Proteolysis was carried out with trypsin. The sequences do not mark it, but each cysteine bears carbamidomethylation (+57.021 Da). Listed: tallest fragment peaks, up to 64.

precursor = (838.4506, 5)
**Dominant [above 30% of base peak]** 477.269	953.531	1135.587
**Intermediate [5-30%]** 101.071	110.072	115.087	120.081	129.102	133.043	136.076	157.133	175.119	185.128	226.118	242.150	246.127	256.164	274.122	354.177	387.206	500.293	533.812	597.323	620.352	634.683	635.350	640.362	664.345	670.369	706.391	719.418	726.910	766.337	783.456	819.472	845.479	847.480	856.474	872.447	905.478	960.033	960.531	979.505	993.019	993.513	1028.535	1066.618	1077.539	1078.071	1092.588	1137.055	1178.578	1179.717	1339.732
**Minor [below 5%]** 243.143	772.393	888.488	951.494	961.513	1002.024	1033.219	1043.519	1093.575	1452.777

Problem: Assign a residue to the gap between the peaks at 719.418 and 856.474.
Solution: Between the peaks lies a gap of 137.056, matching histidine (H), for which the residue mass is 137.059.

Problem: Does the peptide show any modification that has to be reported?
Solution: Modifications to report: none.

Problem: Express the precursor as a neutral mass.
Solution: By the relation M = (m/z − 1.00728) × 5, M is 4187.217 Da.

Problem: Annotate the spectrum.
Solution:
y1 +R: 175.12
y5: 620.35
y6 +V: 719.42
y7 +H: 856.47
y8 +P: 953.53
y8 2+: 477.27
y9 +I: 1066.62
y9 2+: 533.81
y11 +CL: 1339.73
y11 2+: 670.37
y12 2+ +L: 726.91
y13 2+ +L: 783.46
y14 2+ +Q: 847.48
y16 2+ +PQ: 960.03
y16 3+: 640.36
b2 +AL: 185.13
b3 +A: 256.16
b6 +LEH: 635.35
b7 +A: 706.39
b8 +L: 819.47
b9 +C: 979.51
b10 +L: 1092.59
b11 2+ +T: 597.32
b17 2+: 872.45
b19 2+ +LQ: 993.02
b20 2+ +A: 1028.54
b21 2+ +V: 1078.07
b22 2+ +D: 1135.59
a2: 157.13
internal PQ: 226.12
internal LQ: 242.15
internal LC-CO: 246.13
internal LC: 274.12
internal PQQ: 354.18
internal LCL: 387.21
internal LLCL: 500.29
Imm-Q: 101.07
Imm-H: 110.07
Imm-F: 120.08
Imm-C(cam): 133.04
y16 2+ isotope: 960.53
b19 2+ isotope: 993.51

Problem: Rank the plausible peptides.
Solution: ALALEHALCLTGDGLAHLQAVDPQQLLCLIPHVQVFAR
Conf.: secure

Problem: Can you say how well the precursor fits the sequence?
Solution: The theoretical m/z is 838.4500, which gives an error of +0.7 ppm.

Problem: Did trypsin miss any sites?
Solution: It has none.

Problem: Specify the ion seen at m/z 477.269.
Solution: m/z 477.269 is identified as y8 2+, representing the last 8 residues (PHVQVFAR), charge 2+.